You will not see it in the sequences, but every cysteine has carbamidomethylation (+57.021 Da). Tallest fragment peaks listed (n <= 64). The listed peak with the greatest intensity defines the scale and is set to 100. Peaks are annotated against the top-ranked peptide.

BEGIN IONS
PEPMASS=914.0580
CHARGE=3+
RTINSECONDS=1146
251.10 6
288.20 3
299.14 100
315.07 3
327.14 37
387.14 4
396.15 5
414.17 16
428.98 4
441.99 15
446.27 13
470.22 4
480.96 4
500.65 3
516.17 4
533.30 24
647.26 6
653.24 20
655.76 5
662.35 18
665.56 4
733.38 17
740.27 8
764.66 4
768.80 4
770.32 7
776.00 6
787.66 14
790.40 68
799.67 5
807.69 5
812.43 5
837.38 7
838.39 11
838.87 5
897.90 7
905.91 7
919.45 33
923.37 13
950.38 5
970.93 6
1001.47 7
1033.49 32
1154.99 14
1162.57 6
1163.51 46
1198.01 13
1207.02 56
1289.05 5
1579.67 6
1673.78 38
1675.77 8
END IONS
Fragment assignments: 251.10 [int. YS] | 288.20 [y2] | 299.14 [a2] | 327.14 [b2] | 396.15 [b3-H2O] | 414.17 [b3] | 446.27 [y4] | 533.30 [y5] | 653.24 [b5-H2O] | 662.35 [y6] | 733.38 [y7] | 776.00 [y21^3] | 790.40 [y8] | 837.38 [y16^2] | 905.91 [y17^2] | 919.45 [y9] | 1033.49 [y10] | 1154.99 [y21-NH3^2] | 1163.51 [y21^2] | 1198.01 [y22-H2O^2] | 1207.02 [y22^2] | 1673.78 [y16]
Possible sequences:
  YYSPCEEHPAETNQNEGAESGTIR as its M+1 isotope	0.90
Modified residues: only the fixed ones
Chemical formula: C113H167N33O45S
Theoretical neutral mass: 2738.1515 Da
Bonds covered: 12 of 23
Protein's organism: Homo sapiens

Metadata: The material is from Homo sapiens. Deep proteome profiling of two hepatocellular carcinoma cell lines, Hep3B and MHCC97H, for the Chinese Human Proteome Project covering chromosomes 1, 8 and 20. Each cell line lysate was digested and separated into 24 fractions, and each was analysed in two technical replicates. Recorded for this sample: run type: fraction series; strain: Hep3B; material: cells; health: hepatocellular carcinoma; method: Q Exactive, data-dependent LC-MS/MS; fraction: fraction 16. Note that fragmentation was by HCD.